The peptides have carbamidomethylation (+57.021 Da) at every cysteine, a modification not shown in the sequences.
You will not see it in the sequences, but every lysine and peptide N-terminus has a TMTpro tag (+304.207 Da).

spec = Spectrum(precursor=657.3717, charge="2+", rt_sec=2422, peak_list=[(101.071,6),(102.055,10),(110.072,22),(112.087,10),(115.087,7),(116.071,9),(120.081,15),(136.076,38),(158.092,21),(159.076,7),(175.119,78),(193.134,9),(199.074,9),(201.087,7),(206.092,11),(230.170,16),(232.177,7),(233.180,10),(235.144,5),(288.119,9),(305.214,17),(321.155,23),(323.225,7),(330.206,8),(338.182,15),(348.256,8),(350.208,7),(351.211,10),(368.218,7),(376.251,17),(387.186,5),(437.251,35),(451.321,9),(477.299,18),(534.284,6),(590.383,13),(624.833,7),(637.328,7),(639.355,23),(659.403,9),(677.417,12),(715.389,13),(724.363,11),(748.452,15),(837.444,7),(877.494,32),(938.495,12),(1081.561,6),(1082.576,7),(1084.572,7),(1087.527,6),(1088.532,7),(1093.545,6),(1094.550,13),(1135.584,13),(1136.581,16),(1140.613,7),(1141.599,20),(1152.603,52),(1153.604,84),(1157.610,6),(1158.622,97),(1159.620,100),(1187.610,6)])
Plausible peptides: {"ATLSAEVYR": 0.99}
Formula: C52[13C]7H97N13[15N]2O18; Monoisotopic mass: 1312.7312 Da; Share of listed intensity explained: 38%; Residues whose order the peaks leave open: none
Fragment annotation:
| m/z | ion |
|---|---|
| 102.055 | imm E |
| 112.087 | imm R-NH3 |
| 136.076 | imm Y |
| 158.092 | y1-NH3 |
| 175.119 | y1 |
| 288.119 | int(SAE) |
| 305.214 | cleaved tag |
| 321.155 | y2-NH3 |
| 338.182 | y2 |
| 348.256 | a1 |
| 376.251 | b1 |
| 387.186 | int(SAEV) |
| 437.251 | y3 |
| 477.299 | b2 |
| 590.383 | b3 |
| 637.328 | y5 |
| 659.403 | b4-H2O |
| 677.417 | b4 |
| 724.363 | y6 |
| 748.452 | b5 |
| 837.444 | y7 |
| 877.494 | b6 |
| 938.495 | y8 |

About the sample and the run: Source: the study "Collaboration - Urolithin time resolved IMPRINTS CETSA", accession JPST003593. Sampled organism(s): Homo sapiens. Sample details: strain: HEK293; material: cells; fraction: 8. enzyme=trypsin. Instrument: Q Exactive, HCD.